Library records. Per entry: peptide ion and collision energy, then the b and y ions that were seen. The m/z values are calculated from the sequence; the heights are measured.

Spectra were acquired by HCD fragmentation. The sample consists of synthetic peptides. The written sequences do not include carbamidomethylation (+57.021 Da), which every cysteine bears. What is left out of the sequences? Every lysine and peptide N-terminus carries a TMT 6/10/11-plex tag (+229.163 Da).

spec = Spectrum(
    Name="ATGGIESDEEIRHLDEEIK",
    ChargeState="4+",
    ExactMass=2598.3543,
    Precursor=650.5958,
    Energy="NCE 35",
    ions={245.18: (10, "y2(2+)"), 301.21: (70, "b1"), 376.28: (490, "y1"), 402.26: (40, "b2"), 459.28: (110, "b3"), 489.36: (290, "y2"), 516.30: (1000, "b4"), 542.28: (20, "b13(3+)"), 556.81: (30, "y7(2+)"), 579.97: (20, "b14(3+)"), 614.65: (30, "y13(3+)"), 618.31: (80, "b15(3+)"), 618.40: (130, "y3"), 629.38: (560, "b5"), 634.86: (70, "y8(2+)"), 661.33: (40, "b16(3+)"), 691.40: (140, "y9(2+)"), 695.36: (10, "y15(3+)"), 704.34: (40, "b17(3+)"), 744.38: (140, "b12(2+)"), 747.45: (240, "y4"), 755.92: (140, "y10(2+)"), 758.42: (220, "b6"), 812.91: (120, "b13(2+)"), 820.45: (200, "y11(2+)"), 845.46: (50, "b7"), 862.47: (170, "y5"), 869.45: (50, "b14(2+)"), 877.96: (160, "y12(2+)"), 921.48: (330, "y13(2+)"), 926.97: (60, "b15(2+)"), 960.48: (110, "b8"), 975.56: (50, "y6"), 986.00: (150, "y14(2+)"), 991.49: (40, "b16(2+)"), 1056.01: (50, "b17(2+)"), 1089.53: (20, "b9"), 1112.61: (50, "y7"), 1218.57: (30, "b10")}
)

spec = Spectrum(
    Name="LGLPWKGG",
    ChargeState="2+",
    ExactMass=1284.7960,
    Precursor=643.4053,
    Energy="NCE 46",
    ions={343.25: (330, "b1"), 400.28: (1000, "b2"), 490.32: (300, "y3"), 513.36: (390, "b3"), 610.41: (20, "b4"), 676.40: (120, "y4"), 773.45: (330, "y5"), 796.49: (20, "b5"), 886.53: (20, "y6"), 943.56: (30, "y7")}
)

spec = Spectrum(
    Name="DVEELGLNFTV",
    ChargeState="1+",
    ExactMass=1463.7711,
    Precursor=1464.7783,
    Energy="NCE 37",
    ions={345.20: (600, "b1"), 444.27: (300, "b2"), 573.31: (630, "b3"), 702.35: (1000, "b4"), 815.43: (360, "b5"), 872.46: (650, "b6"), 985.54: (130, "b7"), 1099.58: (130, "b8")}
)

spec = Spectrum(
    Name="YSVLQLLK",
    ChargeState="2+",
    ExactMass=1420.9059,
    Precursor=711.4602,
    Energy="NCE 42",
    ions={376.28: (1000, "y1"), 393.23: (590, "b1"), 480.27: (830, "b2"), 489.36: (470, "y2"), 579.33: (560, "b3"), 602.44: (280, "y3"), 692.42: (410, "b4"), 730.50: (190, "y4"), 820.48: (510, "b5"), 843.59: (180, "y5"), 933.56: (200, "b6"), 942.65: (50, "y6"), 1029.69: (100, "y7"), 1046.64: (60, "b7")}
)

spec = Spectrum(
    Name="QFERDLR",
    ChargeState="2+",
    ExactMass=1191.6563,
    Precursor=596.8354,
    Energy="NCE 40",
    ions={175.12: (360, "y1"), 280.17: (10, "y4(2+)"), 288.20: (1000, "y2"), 358.23: (130, "b1"), 395.72: (20, "b4(2+)"), 403.23: (70, "y3"), 453.24: (80, "b5(2+)"), 505.30: (50, "b2"), 509.78: (40, "b6(2+)"), 559.33: (60, "y4"), 634.34: (100, "b3"), 790.44: (40, "b4"), 835.44: (10, "y6"), 905.47: (270, "b5")}
)

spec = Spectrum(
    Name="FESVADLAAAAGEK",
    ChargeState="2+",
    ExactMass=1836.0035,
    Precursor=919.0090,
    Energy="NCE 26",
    ions={376.28: (510, "y1"), 377.24: (220, "b1"), 505.32: (110, "y2"), 506.28: (490, "b2"), 562.34: (540, "y3"), 593.31: (200, "b3"), 633.38: (420, "y4"), 692.38: (500, "b4"), 704.41: (370, "y5"), 763.42: (290, "b5"), 775.45: (410, "y6"), 846.49: (430, "y7"), 878.45: (1000, "b6"), 959.57: (820, "y8"), 991.53: (330, "b7"), 1062.57: (300, "b8"), 1074.60: (200, "y9"), 1133.60: (200, "b9"), 1145.64: (240, "y10"), 1204.64: (220, "b10"), 1244.70: (70, "y11"), 1275.68: (140, "b11"), 1331.74: (110, "y12"), 1461.74: (120, "b13")}
)

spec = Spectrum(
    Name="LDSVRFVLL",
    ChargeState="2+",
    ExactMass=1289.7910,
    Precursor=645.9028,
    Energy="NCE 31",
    ions={245.19: (260, "y2"), 343.25: (290, "b1"), 344.25: (100, "y3"), 400.75: (430, "b5(2+)"), 458.28: (790, "b2"), 474.78: (130, "y8(2+)"), 523.81: (560, "b7(2+)"), 580.36: (1000, "b8(2+)"), 833.52: (620, "y7"), 948.55: (260, "y8")}
)

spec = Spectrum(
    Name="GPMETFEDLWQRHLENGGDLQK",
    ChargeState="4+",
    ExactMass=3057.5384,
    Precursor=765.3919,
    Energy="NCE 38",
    ions={287.19: (90, "b1"), 309.21: (60, "y3(2+)"), 376.28: (1000, "y1"), 504.33: (830, "y2"), 515.28: (230, "b3"), 617.42: (410, "y3"), 619.64: (100, "b13(3+)"), 644.33: (540, "b4"), 700.35: (170, "b15(3+)"), 732.45: (130, "y4"), 738.36: (100, "b16(3+)"), 745.38: (550, "b5"), 748.41: (170, "y11(2+)"), 789.47: (90, "y5"), 812.44: (200, "y12(2+)"), 814.72: (170, "b19(3+)"), 846.49: (180, "y6"), 852.41: (110, "b20(3+)"), 860.42: (290, "b12(2+)"), 892.44: (170, "b6"), 905.48: (360, "y13(2+)"), 928.95: (350, "b13(2+)"), 960.53: (200, "y7"), 962.02: (150, "y14(2+)"), 985.49: (100, "b14(2+)"), 1019.54: (180, "y15(2+)"), 1021.49: (120, "b7"), 1050.01: (100, "b15(2+)"), 1107.04: (100, "b16(2+)"), 1136.51: (470, "b8"), 1221.57: (120, "b19(2+)"), 1249.60: (100, "b9")}
)

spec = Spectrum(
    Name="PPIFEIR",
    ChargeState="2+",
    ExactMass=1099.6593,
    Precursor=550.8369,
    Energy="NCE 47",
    ions={175.12: (1000, "y1"), 288.20: (910, "y2"), 327.22: (110, "b1"), 417.25: (40, "y3"), 424.28: (40, "b2"), 537.36: (450, "b3"), 564.31: (60, "y4"), 677.40: (30, "y5"), 684.43: (230, "b4"), 774.45: (140, "y6"), 813.47: (100, "b5")}
)

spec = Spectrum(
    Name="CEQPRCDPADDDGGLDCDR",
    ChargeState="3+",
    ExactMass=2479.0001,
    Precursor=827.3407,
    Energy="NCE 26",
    ions={175.12: (130, "y1"), 390.20: (20, "b1"), 450.18: (150, "y3"), 450.73: (40, "b5(2+)"), 519.24: (50, "b2"), 565.20: (10, "y4"), 588.26: (1000, "b7(2+)"), 647.30: (90, "b3"), 653.25: (20, "y12(2+)"), 672.31: (20, "b9(2+)"), 729.82: (160, "b10(2+)"), 787.33: (90, "b11(2+)"), 792.33: (220, "y7"), 844.85: (170, "b12(2+)"), 873.36: (20, "b13(2+)"), 901.87: (50, "b14(2+)"), 907.36: (80, "y8"), 917.36: (10, "y16(2+)"), 958.41: (10, "b15(2+)"), 1015.92: (90, "b16(2+)"), 1022.38: (100, "y9"), 1045.91: (10, "y18(2+)"), 1137.41: (30, "y10"), 1153.45: (50, "b18(2+)"), 1175.51: (30, "b7"), 1208.45: (10, "y11"), 1305.50: (330, "y12")}
)

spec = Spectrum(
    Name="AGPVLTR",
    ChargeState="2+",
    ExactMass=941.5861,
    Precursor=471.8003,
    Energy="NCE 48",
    ions={175.12: (1000, "y1"), 276.17: (110, "y2"), 301.21: (260, "b1"), 358.23: (850, "b2"), 389.25: (60, "y3"), 455.28: (130, "b3"), 488.32: (30, "y4"), 554.35: (500, "b4"), 585.37: (60, "y5"), 642.39: (70, "y6"), 667.43: (50, "b5")}
)

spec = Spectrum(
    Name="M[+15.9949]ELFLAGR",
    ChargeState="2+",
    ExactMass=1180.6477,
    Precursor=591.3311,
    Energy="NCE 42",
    ions={175.12: (1000, "y1"), 232.14: (180, "y2"), 303.18: (180, "y3"), 377.21: (40, "b1"), 416.26: (170, "y4"), 506.25: (140, "b2"), 563.33: (220, "y5"), 619.33: (200, "b3"), 676.41: (490, "y6"), 766.40: (180, "b4"), 805.46: (450, "y7"), 879.48: (30, "b5")}
)

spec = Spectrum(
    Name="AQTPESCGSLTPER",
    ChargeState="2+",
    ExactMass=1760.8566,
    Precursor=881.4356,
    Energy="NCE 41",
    ions={175.12: (710, "y1"), 301.21: (910, "b1"), 401.21: (400, "y3"), 429.27: (1000, "b2"), 530.31: (670, "b3"), 615.35: (60, "y5"), 702.38: (50, "y6"), 756.41: (240, "b5"), 759.40: (130, "y7"), 843.44: (140, "b6"), 919.43: (80, "y8"), 1003.47: (40, "b7"), 1006.46: (320, "y9"), 1060.49: (90, "b8"), 1135.50: (60, "y10"), 1147.53: (170, "b9"), 1232.56: (530, "y11"), 1260.61: (40, "b10"), 1333.61: (90, "y12"), 1361.66: (30, "b11"), 1461.66: (70, "y13"), 1587.75: (60, "b13")}
)

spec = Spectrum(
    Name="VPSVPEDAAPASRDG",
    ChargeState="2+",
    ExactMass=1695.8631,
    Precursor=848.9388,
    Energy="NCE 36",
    ions={329.24: (1000, "b1"), 347.17: (10, "y3"), 426.29: (20, "b2"), 434.20: (20, "y4"), 513.32: (110, "b3"), 543.25: (30, "y11(2+)"), 602.29: (110, "y6"), 612.39: (150, "b4"), 673.33: (40, "y7"), 684.82: (10, "y14(2+)"), 744.36: (480, "y8"), 753.91: (10, "b13(2+)"), 811.42: (10, "b14(2+)"), 859.39: (70, "y9"), 953.51: (60, "b7"), 988.43: (20, "y10"), 1024.55: (20, "b8"), 1085.49: (230, "y11"), 1095.59: (30, "b9"), 1184.55: (20, "y12"), 1271.59: (20, "y13"), 1368.64: (530, "y14")}
)